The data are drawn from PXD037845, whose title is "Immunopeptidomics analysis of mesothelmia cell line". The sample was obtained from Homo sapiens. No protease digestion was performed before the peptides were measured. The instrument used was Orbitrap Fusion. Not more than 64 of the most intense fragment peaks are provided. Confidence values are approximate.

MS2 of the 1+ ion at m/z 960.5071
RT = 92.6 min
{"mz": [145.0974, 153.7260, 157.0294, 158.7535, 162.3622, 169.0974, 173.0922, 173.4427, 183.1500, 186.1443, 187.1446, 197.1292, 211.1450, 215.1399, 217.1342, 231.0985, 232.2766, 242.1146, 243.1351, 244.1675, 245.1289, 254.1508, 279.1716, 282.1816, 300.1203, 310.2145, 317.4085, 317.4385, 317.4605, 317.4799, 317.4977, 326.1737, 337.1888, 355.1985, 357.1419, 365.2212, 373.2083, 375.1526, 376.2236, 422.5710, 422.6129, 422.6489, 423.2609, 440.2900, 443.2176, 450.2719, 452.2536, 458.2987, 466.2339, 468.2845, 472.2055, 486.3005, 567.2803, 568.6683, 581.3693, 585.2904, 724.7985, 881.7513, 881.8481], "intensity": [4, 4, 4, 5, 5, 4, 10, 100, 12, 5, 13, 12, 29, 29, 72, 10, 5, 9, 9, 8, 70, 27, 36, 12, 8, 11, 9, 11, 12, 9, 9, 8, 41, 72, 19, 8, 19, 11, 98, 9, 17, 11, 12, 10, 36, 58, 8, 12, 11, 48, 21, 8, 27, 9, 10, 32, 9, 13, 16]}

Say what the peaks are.
279.1716 = y_2, 376.2236 = y_3, 173.0922 = b_2, 375.1526 = b_4, 472.2055 = b_5, 585.2904 = b_6, 357.1419 = b_4-18, 567.2803 = b_6-18, 145.0974 = a_2, 300.1203 = int SDP, 326.1737 = int DPL

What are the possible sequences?
  ATSDPLPFI (0.99)

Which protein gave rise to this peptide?
Ubiquitin carboxyl-terminal hydrolase 54 (USP54, Q70EL1), residues 171 to 179.

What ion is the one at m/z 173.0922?
m/z 173.0922, ion b_2, the first 2 residues (AT), charge 1+.

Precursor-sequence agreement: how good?
The m/z calculates to 960.5037, so the error is +3.6 ppm.

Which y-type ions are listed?
y2 and y3.